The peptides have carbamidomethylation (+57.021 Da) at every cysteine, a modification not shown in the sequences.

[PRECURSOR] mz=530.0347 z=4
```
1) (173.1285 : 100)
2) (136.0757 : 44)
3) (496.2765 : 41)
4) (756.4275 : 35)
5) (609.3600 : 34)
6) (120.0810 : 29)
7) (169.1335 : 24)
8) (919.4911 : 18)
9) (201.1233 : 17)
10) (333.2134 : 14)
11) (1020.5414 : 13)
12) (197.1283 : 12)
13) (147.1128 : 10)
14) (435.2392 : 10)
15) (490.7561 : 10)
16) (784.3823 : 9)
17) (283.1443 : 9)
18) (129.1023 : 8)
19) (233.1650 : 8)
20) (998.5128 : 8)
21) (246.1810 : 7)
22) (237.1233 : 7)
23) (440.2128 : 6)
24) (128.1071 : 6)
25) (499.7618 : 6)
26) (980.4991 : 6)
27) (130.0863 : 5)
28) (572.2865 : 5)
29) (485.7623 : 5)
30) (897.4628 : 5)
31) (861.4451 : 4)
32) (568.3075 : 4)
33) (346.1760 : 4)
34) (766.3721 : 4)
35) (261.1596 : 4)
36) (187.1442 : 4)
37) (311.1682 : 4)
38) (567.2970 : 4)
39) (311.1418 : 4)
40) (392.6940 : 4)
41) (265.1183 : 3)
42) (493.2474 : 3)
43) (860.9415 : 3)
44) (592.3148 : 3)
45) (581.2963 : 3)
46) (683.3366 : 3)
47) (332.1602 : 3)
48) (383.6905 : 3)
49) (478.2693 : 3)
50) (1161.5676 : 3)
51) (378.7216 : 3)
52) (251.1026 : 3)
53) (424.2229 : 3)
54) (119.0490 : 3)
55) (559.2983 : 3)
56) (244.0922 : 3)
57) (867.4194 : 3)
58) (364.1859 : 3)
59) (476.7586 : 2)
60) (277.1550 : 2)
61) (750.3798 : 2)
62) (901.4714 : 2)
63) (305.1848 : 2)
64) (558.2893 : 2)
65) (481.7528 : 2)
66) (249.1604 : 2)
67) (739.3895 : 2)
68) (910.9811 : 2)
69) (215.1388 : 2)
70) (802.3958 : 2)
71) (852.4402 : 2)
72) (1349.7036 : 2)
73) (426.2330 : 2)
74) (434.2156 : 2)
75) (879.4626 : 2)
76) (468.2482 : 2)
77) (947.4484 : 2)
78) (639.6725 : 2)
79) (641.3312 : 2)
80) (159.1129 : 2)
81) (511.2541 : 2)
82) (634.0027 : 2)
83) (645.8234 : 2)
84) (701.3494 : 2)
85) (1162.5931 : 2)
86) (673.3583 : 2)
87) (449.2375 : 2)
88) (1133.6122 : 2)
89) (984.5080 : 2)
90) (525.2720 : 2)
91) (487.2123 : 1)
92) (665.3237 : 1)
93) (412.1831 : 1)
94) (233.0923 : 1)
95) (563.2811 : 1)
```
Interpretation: SIPVNEKDTLTYFIYSVK
Certainty: 0.99
Alternative assignments: none in contention
Calculated mass: 2116.1092 Da; Precursor error: +0.2 ppm; Explained intensity: 76%; Backbone bonds with an ion: 12 of 17; Protein: Histone deacetylase complex subunit SAP30 (SAP30, O75446); Order not shown by the fragments: S1-I2, P3-V4, N5-K7, D8-T9
Peak labels:
147.1128	y(1) +K
246.1810	y(2) +V
333.2134	y(3) +S
496.2765	y(4) +Y
609.3600	y(5) +I
305.1848	y(5)^2
756.4275	y(6) +F
378.7216	y(6)^2
919.4911	y(7) +Y
1020.5414	y(8) +T
1349.7036	y(11) +DTL
860.9415	y(14)^2 +NEK
639.6725	y(16)^3 +PV
201.1233	b(2) +SI
984.5080	b(9)
129.1023	y(1)-H2O
130.0863	y(1)-NH3
478.2693	y(4)-H2O
173.1285	a(2)
169.1335	internal PV-CO
187.1442	internal TL-CO
197.1283	internal PV
215.1388	internal TL
233.0923	internal YS-H2O
233.1650	internal FI-CO
237.1233	internal TY-CO
244.0922	internal NE
249.1604	internal IY-CO
251.1026	internal YS
261.1596	internal FI
265.1183	internal TY
277.1550	internal IY
283.1443	internal YF-CO
311.1418	internal YF
346.1760	internal IYS-H2O
364.1859	internal IYS
424.2229	internal YFI
440.2128	internal PVNE
487.2123	internal NEKD
511.2541	internal FIYS
525.2720	internal LTYF
568.3075	internal PVNEK
683.3366	internal PVNEKD
120.0810	imm(F)
136.0757	imm(Y)
861.4451	y(14)^2 iso1

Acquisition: The sample analysed here came from Homo sapiens. Digestion was done with trypsin. Fragmented by HCD.